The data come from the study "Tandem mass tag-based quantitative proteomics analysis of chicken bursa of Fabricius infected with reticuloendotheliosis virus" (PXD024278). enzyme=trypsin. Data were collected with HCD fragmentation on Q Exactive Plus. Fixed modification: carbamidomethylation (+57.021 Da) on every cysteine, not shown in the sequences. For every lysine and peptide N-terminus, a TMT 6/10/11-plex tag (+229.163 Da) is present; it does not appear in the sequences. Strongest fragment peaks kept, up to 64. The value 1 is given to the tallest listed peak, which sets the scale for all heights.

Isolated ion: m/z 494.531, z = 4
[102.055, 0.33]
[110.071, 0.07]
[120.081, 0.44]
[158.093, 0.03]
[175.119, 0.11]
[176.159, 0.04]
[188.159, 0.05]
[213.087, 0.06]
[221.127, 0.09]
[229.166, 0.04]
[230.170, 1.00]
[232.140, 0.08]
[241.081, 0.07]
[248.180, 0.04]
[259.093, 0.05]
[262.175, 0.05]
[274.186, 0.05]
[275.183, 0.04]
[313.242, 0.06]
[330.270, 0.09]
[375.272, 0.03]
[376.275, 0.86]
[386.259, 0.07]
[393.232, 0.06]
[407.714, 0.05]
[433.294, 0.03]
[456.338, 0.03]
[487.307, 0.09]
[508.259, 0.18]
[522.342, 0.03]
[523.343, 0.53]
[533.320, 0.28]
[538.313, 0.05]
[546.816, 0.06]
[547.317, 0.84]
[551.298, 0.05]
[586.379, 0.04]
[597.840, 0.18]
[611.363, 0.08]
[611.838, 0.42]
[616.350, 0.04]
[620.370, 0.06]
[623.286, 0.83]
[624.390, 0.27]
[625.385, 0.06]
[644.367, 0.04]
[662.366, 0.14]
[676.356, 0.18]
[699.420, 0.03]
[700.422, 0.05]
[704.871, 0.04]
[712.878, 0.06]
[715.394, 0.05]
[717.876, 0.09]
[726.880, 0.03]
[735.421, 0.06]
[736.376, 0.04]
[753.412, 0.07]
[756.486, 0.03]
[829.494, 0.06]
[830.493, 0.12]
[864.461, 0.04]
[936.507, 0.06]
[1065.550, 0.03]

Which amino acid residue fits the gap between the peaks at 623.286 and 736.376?
The match is leucine or isoleucine (L/I): gap 113.090, residue mass 113.084.

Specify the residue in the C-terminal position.
Lysine, written K.

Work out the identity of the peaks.
* 230.170 = tag ion
* 376.275 = y1+
* 547.317 = b5++
* 623.286 = b3+
* 523.343 = y2+
* 120.081 = imm F
* 611.838 = b6++
* 102.055 = imm E
* 624.390 = y3+
* 508.259 = b2+
* 676.356 = b7++
* 487.307 = internal-KE
* 717.876 = b8-H2O++
* 611.363 = y6-H2O++
* 241.081 = internal-EE-H2O
* 393.232 = b1+
* 735.421 = y4-H2O+
* 620.370 = y6++
* 262.175 = y2++
* 538.313 = b5-H2O++
* 259.093 = internal-EE
* 736.376 = b4+
* 616.350 = internal-KEE
* 864.461 = y5-H2O+
* 726.880 = b8++

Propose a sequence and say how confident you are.
YN[Deamidated]DLKEETFK
Estimated probability: 99%

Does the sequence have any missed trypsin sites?
1 missed: after K5.

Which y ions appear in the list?
y1, y2, y3 and y6.

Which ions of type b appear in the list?
b1, b2, b3, b4, b5, b6, b7 and b8.